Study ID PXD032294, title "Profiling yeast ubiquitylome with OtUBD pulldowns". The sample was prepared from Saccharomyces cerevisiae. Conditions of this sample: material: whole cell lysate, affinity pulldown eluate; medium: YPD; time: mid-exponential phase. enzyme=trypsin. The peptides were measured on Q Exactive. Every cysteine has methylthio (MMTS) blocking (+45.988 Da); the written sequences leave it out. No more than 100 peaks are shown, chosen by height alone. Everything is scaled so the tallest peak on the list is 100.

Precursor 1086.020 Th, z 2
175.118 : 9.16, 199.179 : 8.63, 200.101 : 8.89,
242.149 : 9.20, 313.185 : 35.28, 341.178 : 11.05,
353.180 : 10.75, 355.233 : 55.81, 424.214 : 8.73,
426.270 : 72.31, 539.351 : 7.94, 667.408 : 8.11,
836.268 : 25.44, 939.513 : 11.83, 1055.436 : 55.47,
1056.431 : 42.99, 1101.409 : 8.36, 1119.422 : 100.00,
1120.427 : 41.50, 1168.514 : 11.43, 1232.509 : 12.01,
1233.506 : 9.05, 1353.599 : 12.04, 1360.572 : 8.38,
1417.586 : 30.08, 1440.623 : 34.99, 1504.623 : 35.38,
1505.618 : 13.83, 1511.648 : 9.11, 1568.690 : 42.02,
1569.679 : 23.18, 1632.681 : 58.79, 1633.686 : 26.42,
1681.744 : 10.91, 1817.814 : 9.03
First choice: LIQALGASGQLPSVCSYM[+15.9949]DR (confidence 60%) or IIQALGASGQLPSVCSYM[+15.9949]DR (confidence 35%)
Mass alone cannot separate the I and L versions.
Ion assignments, assuming the first: 1119.422: y9 | 426.270: b4 | 1632.681: y15 | 355.233: b3 | 1120.427: y9 13C | 1504.623: y13 | 313.185: IQA internal | 1440.623: y13-CH4SO | 1417.586: y12 | 1633.686: y15 13C | 836.268: y6 | 1505.618: y13 13C | 1232.509: y10 | 939.513: b10 | 1168.514: y10-CH4SO | 242.149: IQ internal | 175.118: y1 | 1511.648: y14-CH4SO | 1233.506: y10 13C | 200.101: QA internal | 199.179: a2 | 1360.572: y11 | 1101.409: y9-H2O | 667.408: b7 | 539.351: b5